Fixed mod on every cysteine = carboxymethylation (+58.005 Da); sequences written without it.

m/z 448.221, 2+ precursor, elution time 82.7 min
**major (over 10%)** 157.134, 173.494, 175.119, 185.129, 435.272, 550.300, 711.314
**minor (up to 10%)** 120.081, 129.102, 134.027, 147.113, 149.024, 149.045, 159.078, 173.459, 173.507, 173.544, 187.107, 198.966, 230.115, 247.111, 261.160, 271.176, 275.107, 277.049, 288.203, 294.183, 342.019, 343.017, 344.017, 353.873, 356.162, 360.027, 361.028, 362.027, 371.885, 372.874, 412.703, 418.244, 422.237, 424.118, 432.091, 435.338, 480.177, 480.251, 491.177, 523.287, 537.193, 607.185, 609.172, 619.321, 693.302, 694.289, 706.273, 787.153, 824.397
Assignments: imm(F) = 120.081; a(2) = 157.134; y(1) = 175.119; b(2) = 185.129; int. LC-28 = 247.111; int. FL = 261.160; y(2)-17 = 271.176; int. LC = 275.107; int. CD = 277.049; y(2) = 288.203; y(5)(2+) = 356.162; y(6)(2+) = 412.703; y(3)-17 = 418.244; int. CDF = 424.118; y(3) = 435.272; y(4) = 550.300; y(5)-18 = 693.302; y(5)-17 = 694.289; y(5) = 711.314; y(6) = 824.397
Proposed peptide: ALCDFLR
Chance of being right: 99%
Modified residues: only the fixed ones
Share of listed intensity explained: 69%
Backbone bonds with an ion: 6 of 6
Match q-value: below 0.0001
Measured neutral mass: 894.427 Da

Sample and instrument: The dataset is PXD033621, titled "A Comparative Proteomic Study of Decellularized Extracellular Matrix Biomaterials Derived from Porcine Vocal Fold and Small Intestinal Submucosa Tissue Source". The sample was sourced from Sus scrofa. Conditions of this sample: material: vocal fold; treatment: native (not decellularized). Cleavage enzyme: trypsin. Tandem mass spectra were obtained on Orbitrap Fusion.